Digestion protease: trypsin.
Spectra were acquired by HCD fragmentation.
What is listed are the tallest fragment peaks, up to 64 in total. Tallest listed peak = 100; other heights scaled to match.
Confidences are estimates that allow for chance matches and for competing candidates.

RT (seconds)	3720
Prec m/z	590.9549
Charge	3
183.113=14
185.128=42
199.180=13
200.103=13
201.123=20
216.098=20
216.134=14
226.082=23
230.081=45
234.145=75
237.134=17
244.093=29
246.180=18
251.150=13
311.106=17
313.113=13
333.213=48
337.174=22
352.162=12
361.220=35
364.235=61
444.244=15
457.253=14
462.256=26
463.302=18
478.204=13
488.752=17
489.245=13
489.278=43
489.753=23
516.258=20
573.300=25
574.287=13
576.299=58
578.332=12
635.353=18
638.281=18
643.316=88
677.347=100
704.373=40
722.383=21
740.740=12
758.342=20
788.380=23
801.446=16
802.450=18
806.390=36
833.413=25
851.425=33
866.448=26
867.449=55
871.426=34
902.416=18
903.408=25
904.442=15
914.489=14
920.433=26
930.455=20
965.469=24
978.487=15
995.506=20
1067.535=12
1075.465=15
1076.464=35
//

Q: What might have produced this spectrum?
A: LIHVDGSENETNESVK
Est. probability: 0.99

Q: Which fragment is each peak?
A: y6 at 677.347; b3 at 364.235; y5 at 576.299; y3 at 333.213; b7-18 at 704.373; y7 at 806.390; b8 at 851.425; y8 at 920.433; y4 at 462.256; y8-17 at 903.408; b8-18 at 833.413; b9 at 965.469; y7-18 at 788.380; b7 at 722.383; y2 at 246.180; b6 at 635.353; y8-18 at 902.416; b4 at 463.302; y4-18 at 444.244; a2 at 199.180; b5 at 578.332; internal-HVD at 352.162